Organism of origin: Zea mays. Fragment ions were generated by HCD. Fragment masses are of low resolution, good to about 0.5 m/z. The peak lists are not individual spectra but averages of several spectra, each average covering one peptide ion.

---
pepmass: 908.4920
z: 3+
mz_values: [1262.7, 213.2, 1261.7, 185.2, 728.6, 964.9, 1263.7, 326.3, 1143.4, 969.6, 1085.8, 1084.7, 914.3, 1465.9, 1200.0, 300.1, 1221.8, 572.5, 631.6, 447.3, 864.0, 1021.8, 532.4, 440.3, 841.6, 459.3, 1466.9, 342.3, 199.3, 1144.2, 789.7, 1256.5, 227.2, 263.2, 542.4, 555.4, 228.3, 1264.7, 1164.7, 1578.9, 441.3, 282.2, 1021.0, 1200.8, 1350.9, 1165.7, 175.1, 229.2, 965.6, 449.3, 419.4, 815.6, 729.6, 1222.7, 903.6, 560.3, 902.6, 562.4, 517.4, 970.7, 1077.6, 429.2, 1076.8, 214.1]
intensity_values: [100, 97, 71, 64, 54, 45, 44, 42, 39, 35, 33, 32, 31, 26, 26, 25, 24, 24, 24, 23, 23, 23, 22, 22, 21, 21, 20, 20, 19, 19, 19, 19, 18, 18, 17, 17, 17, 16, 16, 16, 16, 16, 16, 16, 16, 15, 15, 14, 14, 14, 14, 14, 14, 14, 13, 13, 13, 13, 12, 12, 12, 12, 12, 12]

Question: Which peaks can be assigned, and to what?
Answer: 213.2 b(2), 185.2 a(2), 728.6 y(7), 964.9 y(17)^2, 326.3 b(3), 1143.4 y(20)^2, 969.6 y(9), 1085.8 y(19)^2, 1084.7 y(10), 914.3 y(16)^2, 1465.9 y(13), 1200.0 y(21)^2, 1221.8 y(11), 572.5 y(5), 841.6 y(8), 459.3 y(4), 1466.9 y(13)+i, 342.3 b(6)^2, 1256.5 y(22)^2, 555.4 y(5)-NH3, 1578.9 y(14), 1350.9 y(12), 175.1 y(1), 729.6 y(7)+i, 1222.7 y(11)+i, 902.6 prec-H2O^3, 970.7 y(9)+i, 1076.8 b(19)^2 or y(19)-H2O^2

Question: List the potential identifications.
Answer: VLLLDELTTFLDEHDQIGVINAVR
Certainty: very strong

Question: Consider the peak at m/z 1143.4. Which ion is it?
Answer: The ion at m/z 1143.4 is y(20)^2, corresponding to the last 20 residues (DELTTFLDEHDQIGVINAVR), charge 2+.

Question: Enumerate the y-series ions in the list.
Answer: y1, y4, y5, y7, y8, y9, y10, y11, y12, y13, y14, y16, y17, y19, y20, y21 and y22.

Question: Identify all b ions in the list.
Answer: b2, b3 and b6.